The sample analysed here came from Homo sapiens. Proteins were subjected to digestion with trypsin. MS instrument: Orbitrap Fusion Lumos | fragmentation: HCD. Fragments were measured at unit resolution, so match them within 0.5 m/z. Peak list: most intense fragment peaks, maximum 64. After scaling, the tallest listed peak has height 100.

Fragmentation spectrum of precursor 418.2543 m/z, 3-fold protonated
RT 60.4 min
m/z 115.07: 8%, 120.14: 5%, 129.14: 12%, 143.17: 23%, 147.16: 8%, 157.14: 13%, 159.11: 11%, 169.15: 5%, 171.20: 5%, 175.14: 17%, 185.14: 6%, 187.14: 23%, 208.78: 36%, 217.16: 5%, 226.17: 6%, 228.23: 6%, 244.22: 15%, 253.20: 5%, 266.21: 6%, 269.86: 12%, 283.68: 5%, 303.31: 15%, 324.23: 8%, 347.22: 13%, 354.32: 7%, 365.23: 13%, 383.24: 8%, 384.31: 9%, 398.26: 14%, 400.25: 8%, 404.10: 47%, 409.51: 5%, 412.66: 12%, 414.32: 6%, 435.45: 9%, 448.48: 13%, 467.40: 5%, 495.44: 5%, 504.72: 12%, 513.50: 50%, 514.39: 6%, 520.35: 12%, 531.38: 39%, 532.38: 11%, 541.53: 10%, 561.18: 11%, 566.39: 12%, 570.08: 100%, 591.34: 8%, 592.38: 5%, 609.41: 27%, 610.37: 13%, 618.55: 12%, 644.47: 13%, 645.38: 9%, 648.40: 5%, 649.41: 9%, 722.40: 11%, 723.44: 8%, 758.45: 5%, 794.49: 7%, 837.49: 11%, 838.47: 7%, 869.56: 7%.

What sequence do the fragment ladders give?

The precursor has m/z 418.2543 and charge 3+, which gives a neutral mass of 1251.741 Da.

y ions read from the C-terminal end; the starting point is water plus a proton (19.018):
y1 175.14: +156.12 = R
y2 303.31: +128.17 = K/Q
y4 531.38: +228.07 = a gap that may be D + L/I, or E + V, or M + P, or N + N (this step gives no order)
y5 644.47: +113.09 = L/I
y7 869.56: +225.09 = a gap that may be K/Q + P (this step gives no order)
Mass difference, last y ion to MH+: 383.19 = an unread stretch

Beginning at a proton (1.007), read the b ions from the N-terminus:
b 115.07: +114.06 = a mass that would fit N, or G + G
b 228.23: +113.16 = L/I
b 384.31: +156.08 = R
b 609.41: +225.10 = a gap that may be K/Q + P (this step gives no order)
b 722.40: +112.99 = L/I
b 837.49: +115.09 = D
Final b -> MH+ less water: 397.25 = an unread stretch

Joining the ladders at b 837.49 and y 303.31: 112.96 = L/I

The steps fix (114.06 Da)LR(225.10 Da)LDL(K/Q)R, where a mass stands for residues that they leave open. Read L as L or I.

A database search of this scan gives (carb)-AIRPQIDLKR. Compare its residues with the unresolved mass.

(carb)-A accounts for the 114.06 gap (calc. 114.043).
PQ accounts for the 225.10 gap (calc. 225.111).
Peptide mass: 1251.741 Da (calculated).

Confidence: high, 85%
Fragment ions: 115.07 -> b1; 157.14 -> y1-H2O; 175.14 -> y1; 208.78 -> y3^2; 228.23 -> b2; 266.21 -> y4^2; 303.31 -> y2; 384.31 -> b3; 435.45 -> y7^2; 513.50 -> y8^2; 531.38 -> y4; 532.38 -> y4+i; 570.08 -> y9^2; 591.34 -> b5-H2O; 609.41 -> b5; 610.37 -> b5+i; 644.47 -> y5; 722.40 -> b6; 837.49 -> b7; 838.47 -> b7+i; 869.56 -> y7